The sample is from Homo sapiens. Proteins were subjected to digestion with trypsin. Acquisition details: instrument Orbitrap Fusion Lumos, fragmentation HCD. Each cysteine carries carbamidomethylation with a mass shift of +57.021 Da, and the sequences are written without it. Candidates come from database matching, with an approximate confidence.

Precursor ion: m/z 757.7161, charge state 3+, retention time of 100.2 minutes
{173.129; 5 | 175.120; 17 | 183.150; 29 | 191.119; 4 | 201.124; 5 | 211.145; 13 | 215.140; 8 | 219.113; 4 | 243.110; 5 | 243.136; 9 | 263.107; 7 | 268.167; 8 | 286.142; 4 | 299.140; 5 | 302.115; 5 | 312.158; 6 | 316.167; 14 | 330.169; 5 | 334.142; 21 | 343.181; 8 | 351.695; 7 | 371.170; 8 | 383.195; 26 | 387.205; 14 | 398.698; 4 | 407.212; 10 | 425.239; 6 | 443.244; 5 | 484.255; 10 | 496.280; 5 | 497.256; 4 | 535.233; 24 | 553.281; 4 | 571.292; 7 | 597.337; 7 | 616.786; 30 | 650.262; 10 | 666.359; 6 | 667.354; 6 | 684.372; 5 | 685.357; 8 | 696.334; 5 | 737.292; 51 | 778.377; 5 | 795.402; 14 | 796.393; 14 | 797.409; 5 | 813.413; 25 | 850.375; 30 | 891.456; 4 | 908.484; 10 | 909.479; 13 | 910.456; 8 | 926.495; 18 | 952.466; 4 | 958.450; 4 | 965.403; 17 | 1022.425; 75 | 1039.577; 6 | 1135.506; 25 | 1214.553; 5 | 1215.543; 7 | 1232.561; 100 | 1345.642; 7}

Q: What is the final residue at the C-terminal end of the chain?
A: Arginine (R)

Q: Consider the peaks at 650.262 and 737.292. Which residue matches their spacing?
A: It works out to 87.030, which fits serine (S) (residue mass 87.032).

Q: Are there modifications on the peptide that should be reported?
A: Yes, the peptide carries deamidation on N13.

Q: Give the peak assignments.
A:
| m/z | ion |
|---|---|
| 175.120 | y1 |
| 535.233 | y4 |
| 650.262 | y5 |
| 737.292 | y6 |
| 850.375 | y7 |
| 965.403 | y8 |
| 1022.425 | y9 |
| 1135.506 | y10 |
| 1232.561 | y11 |
| 616.786 | y11^2 |
| 1345.642 | y12 |
| 243.136 | b2 |
| 330.169 | b3 |
| 443.244 | b4 |
| 685.357 | b6 |
| 813.413 | b7 |
| 926.495 | b8 |
| 1039.577 | b9 |
| 1214.553 | y11-H2O |
| 1215.543 | y11-NH3 |
| 312.158 | b3-H2O |
| 425.239 | b4-H2O |
| 667.354 | b6-H2O |
| 795.402 | b7-H2O |
| 796.393 | b7-NH3 |
| 908.484 | b8-H2O |
| 909.479 | b8-NH3 |
| 215.140 | a2 |
| 173.129 | int(SI-CO) |
| 183.150 | int(LP-CO) |
| 201.124 | int(SI) |
| 211.145 | int(LP) |
| 243.110 | int(NQ) |
| 268.167 | int(PLG) |
| 286.142 | int(LGN[Deamidated]) |
| 371.170 | int(NQQ) |
| 383.195 | int(PLGN[Deamidated]) |
| 484.255 | int(INQQ) |
| 496.280 | int(PLGN[Deamidated]I) |

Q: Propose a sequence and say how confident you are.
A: IESINQQLLPLGN[Deamidated]ISDNMDR
How sure: secure, 99%

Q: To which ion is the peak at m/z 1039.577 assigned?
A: Identity of m/z 1039.577: b9 - the first 9 residues (IESINQQLL), charge 1+.

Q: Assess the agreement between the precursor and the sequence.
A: The calculated value is m/z 757.7144, and the resulting error is +2.3 ppm.